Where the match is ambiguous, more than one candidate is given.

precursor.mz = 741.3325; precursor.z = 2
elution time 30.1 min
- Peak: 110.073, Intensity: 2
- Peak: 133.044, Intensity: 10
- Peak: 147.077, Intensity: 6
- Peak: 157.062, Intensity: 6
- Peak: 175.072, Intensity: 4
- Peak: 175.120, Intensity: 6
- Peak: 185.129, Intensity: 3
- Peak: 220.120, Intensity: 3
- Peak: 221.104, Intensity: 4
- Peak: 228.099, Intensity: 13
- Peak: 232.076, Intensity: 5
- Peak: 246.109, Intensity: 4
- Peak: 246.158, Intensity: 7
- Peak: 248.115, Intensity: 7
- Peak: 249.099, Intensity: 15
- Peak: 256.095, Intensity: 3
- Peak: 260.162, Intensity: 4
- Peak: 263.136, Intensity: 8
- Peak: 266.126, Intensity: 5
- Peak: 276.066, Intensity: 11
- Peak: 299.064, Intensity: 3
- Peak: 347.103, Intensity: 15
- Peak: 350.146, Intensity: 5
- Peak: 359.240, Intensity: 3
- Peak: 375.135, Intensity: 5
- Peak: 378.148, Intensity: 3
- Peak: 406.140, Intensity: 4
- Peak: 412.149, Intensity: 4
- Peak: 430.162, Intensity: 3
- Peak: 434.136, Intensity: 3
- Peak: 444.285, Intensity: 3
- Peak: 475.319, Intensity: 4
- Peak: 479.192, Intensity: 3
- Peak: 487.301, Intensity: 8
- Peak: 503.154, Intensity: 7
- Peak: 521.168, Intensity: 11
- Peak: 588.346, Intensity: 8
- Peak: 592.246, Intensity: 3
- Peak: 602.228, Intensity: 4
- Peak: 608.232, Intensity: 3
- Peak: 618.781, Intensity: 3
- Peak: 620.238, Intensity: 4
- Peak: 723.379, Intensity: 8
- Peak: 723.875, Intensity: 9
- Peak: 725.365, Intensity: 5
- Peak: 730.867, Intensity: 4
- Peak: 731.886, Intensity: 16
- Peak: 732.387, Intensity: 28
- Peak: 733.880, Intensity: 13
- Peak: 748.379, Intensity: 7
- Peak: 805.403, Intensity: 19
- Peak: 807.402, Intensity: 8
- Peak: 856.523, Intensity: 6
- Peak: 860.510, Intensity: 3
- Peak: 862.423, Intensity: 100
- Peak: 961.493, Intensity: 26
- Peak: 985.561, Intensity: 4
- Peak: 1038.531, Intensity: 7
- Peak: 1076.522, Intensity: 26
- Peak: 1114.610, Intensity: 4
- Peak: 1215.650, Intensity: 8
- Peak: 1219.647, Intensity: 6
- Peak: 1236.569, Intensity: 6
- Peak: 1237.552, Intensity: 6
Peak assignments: y1+ +R = 175.12; y2+ +A = 246.16; y3+ +L = 359.24; y5+ +GA = 487.30; y6+ +T = 588.35; y7+ +C[+57.0215] = 748.38; y8+ +G = 805.40; y9+ +G = 862.42; y10+ +V = 961.49; y11+ +D = 1076.52; y12++ +C[+57.0215] = 618.78; b2+ +SS = 175.07; b3+ +A = 246.11; b4+ +C[+57.0215] = 406.14; b5+ +D = 521.17; b6+ +V = 620.24; b2-H2O+ = 157.06; b3-H2O+ = 228.10; b5-H2O+ = 503.15; b6-H2O+ = 602.23; a2+ = 147.08; a4+ = 378.15; a6+ = 592.25; internal AL = 185.13; internal AC[+57.0215] = 232.08; internal C[+57.0215]D = 276.07; internal AC[+57.0215]D = 347.10; internal C[+57.0215]DV = 375.14; internal SAC[+57.0215]D = 434.14; Imm-C(cam) = 133.04
Candidates, best first:
1. SSAC[+57.0215]DVGGC[+57.0215]TGALAR	0.99
Modifications: carbamidomethylation on C4 and carbamidomethylation on C9 | Matched intensity: 60% | Bonds covered: 12 of 14 | Protein: Probable bifunctional dTTP/UTP pyrophosphatase/methyltransferase protein (ASMTL, O95671) | Location: 453-467 | Organism: Homo sapiens

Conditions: Species sampled: Homo sapiens. Experimental condition: extract: whole proteome; method: triplex SILAC (light/medium/heavy), basic reversed-phase fractionation, Q Exactive; silac mix: light DMSO, medium lenalidomide 1 uM, heavy lenalidomide 10 uM; fraction: 14. Fragmentation was done with HCD.